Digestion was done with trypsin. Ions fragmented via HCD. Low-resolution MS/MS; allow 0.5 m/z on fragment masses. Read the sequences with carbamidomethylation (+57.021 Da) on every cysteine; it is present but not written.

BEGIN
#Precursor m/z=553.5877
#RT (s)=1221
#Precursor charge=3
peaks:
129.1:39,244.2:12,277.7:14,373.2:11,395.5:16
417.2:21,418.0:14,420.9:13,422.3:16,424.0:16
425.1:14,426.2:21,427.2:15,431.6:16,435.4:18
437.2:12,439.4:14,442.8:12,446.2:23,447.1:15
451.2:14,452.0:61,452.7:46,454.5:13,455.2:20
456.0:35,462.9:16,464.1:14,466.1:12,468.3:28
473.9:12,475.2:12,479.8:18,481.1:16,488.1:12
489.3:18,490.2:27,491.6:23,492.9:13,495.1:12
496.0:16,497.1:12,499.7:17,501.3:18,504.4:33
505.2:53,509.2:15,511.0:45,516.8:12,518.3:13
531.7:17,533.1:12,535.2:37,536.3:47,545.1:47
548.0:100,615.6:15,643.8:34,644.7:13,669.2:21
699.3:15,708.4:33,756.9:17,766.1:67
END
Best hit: KDEGGGGSSSQDHGGRK (almost certain)
Modifications: none; Theoretical neutral mass: 1657.7404 Da; Bonds covered: 8 of 16; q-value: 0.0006; Order not shown by the fragments: G5-S9, D12-H13, G14-K17
Assignments: 129.1 (y1-H2O+) | 244.2 (b2+ or b5++) | 373.2 (b3+) | 417.2 (y4+) | 431.6 (b10++) | 442.8 (y8++) | 496.0 (b11++) | 511.0 (y16+++) | 536.3 (y5-H2O+) | 548.0 (prec-H2O+++) | 615.6 (y13++) | 643.8 (y14++) | 669.2 (y6+) | 708.4 (y15++) | 756.9 (b16++ or y16-H2O++) | 766.1 (y16++)